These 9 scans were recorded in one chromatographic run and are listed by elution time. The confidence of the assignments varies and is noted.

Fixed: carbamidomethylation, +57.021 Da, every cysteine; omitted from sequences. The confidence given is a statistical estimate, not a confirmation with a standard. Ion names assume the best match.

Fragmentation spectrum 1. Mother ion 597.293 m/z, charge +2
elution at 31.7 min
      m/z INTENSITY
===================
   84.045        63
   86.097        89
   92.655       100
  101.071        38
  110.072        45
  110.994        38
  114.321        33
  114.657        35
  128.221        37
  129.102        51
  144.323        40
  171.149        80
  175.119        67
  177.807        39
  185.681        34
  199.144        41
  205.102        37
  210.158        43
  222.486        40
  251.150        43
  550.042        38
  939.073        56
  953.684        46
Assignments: -
Proposed sequence: unidentified

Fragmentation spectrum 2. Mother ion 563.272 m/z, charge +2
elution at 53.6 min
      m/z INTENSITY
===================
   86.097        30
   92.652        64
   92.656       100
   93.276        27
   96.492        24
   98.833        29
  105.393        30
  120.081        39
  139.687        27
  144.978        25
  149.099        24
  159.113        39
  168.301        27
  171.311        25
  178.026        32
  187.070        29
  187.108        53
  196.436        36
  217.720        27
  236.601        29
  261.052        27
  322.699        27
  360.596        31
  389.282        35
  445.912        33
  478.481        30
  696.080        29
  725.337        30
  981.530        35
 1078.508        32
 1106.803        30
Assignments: 725.337: y6, 187.108: b2 +SV, 159.113: a2
Proposed sequence: SVDVAGYVCR [50%] / anything else [50%]

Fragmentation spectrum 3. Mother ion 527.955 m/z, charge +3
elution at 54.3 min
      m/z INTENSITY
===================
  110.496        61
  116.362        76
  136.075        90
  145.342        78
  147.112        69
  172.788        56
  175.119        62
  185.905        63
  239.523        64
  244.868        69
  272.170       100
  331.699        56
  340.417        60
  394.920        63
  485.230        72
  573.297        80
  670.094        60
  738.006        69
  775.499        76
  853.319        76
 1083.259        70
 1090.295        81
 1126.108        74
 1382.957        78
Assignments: -
Proposed sequence: unknown

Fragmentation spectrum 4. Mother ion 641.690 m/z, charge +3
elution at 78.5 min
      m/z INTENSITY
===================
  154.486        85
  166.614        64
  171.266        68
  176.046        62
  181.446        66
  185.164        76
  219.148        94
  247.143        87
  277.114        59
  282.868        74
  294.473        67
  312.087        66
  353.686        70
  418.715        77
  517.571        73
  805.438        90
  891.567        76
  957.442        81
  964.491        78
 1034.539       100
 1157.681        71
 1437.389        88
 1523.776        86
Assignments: -
Proposed sequence: no reliable match

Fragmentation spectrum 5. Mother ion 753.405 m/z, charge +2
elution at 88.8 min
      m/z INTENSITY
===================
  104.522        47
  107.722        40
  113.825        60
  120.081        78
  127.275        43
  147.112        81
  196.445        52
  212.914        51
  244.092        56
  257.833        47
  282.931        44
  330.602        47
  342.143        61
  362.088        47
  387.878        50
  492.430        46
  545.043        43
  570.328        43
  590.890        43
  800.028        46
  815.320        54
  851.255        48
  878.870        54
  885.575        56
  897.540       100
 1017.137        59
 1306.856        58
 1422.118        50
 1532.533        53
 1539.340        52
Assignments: -
Proposed sequence: none found

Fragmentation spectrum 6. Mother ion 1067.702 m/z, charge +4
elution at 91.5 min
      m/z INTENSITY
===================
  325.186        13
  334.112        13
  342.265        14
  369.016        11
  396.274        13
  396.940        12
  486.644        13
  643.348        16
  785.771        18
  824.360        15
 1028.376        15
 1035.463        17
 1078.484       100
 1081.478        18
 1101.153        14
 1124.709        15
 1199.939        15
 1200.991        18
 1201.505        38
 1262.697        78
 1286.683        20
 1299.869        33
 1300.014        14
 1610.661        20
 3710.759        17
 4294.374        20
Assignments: -
Proposed sequence: unknown

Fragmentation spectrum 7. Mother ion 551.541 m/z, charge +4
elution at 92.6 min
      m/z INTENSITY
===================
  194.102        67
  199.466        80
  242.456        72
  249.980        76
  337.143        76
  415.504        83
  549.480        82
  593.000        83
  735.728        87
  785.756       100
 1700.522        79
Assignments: -
Proposed sequence: none found

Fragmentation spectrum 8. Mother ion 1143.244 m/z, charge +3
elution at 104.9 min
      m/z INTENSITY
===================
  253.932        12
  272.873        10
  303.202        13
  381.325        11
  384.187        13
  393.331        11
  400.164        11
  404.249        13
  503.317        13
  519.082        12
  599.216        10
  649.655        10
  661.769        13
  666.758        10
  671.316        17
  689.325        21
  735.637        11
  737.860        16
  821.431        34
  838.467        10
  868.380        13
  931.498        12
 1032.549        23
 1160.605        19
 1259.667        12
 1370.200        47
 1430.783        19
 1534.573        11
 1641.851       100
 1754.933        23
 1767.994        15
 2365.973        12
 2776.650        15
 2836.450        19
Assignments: -
Proposed sequence: unidentified

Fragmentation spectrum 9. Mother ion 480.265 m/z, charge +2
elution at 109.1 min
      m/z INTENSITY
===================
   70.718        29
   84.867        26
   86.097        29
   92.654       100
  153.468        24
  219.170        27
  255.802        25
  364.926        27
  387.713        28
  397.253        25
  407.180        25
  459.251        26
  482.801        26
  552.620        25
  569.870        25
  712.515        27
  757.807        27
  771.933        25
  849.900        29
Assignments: -
Proposed sequence: no confident match

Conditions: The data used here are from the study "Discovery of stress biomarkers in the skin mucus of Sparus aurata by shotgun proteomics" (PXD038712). Organism(s): Sparus aurata. Conditions of this sample: material: skin mucus; treatment: hypoxia. Proteolytic enzyme: trypsin. Instrument used: Q Exactive.